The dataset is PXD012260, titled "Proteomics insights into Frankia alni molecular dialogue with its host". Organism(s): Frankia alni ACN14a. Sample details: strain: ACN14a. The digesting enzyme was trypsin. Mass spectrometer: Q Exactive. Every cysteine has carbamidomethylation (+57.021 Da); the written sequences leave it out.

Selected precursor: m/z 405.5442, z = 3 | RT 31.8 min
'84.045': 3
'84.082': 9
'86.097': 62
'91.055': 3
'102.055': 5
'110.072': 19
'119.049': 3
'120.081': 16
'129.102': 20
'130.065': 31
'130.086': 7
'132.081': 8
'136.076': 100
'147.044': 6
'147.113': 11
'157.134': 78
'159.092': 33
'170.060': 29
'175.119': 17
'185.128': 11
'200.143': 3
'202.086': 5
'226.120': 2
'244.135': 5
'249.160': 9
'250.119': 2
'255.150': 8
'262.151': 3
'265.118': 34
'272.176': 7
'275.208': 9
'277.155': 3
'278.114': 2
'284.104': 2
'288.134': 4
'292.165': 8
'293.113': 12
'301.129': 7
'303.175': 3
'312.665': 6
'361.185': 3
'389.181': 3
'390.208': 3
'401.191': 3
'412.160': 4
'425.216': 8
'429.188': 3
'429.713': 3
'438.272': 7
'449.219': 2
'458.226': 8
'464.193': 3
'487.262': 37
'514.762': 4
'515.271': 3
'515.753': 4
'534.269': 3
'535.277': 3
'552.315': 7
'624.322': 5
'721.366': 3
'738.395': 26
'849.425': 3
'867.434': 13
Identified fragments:
147.113: y1
275.208: y2
438.272: y3
552.315: y4
738.395: y5
867.434: y6
515.753: y7²⁺
185.128: b2
129.102: y1-H2O
130.086: y1-NH3
721.366: y5-NH3
361.185: y5-NH3²⁺
849.425: y6-H2O
425.216: y6-H2O²⁺
157.134: a2
249.160: LY-CO internal
250.119: NY-CO internal
265.118: YE-CO internal
277.155: LY internal
278.114: NY internal
292.165: YK internal
293.113: YE internal
301.129: WN internal
464.193: WNY internal
84.045: immonium E-H2O
84.082: immonium K-NH3
86.097: immonium L/I
102.055: immonium E
136.076: immonium Y
159.092: immonium W
Peptide candidates: {"ALYEWNYKK": "99%"}
Modified residues: none | Theoretical neutral mass: 1213.6132 Da | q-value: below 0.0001 | Taxon: Frankia alni | Observed mass: 1213.611 Da